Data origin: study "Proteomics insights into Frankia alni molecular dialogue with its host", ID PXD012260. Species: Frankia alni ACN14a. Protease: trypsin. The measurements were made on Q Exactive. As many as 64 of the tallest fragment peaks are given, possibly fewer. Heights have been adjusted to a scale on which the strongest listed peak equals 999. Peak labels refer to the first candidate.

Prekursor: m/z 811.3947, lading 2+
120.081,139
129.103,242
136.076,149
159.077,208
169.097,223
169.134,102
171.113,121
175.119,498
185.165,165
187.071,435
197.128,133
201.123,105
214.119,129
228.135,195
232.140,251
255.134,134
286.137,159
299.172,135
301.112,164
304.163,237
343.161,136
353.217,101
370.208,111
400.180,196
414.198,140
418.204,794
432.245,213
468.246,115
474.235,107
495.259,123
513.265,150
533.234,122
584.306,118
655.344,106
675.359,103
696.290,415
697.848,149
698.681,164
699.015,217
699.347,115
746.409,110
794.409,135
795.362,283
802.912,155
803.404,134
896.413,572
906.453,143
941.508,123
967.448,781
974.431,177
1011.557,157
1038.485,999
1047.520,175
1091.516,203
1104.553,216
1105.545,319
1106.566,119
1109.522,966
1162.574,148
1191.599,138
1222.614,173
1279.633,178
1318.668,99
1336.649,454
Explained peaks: y1 = 175.119 | y2 = 232.140 | y4 = 418.204 | y5 = 533.234 | y6 = 696.290 | y7 = 795.362 | y8 = 896.413 | y9 = 967.448 | y10 = 1038.485 | y11 = 1109.522 | y12 = 1222.614 | y13 = 1279.633 | y14 = 1336.649 | b2 = 187.071 | b3 = 286.137 | b4 = 343.161 | b5 = 400.180 | b6 = 513.265 | b7 = 584.306 | b8 = 655.344 | y11-H2O = 1091.516 | b6-H2O = 495.259 | a2 = 159.077 | int AV = 171.113 | int TV = 201.123 | int VGG = 214.119 | int AVG = 228.135 | int GGLA = 299.172 | Imm-Y = 136.076
Putative peptide: DAVGGLAAATVYDGEGR
P(correct): 0.99
PTMs: none | Calculated mass: 1620.7744 Da | Explained intensity: 63% | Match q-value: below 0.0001 | Taxon: Frankia alni | Order not shown by the fragments: D1-A2, G14-E15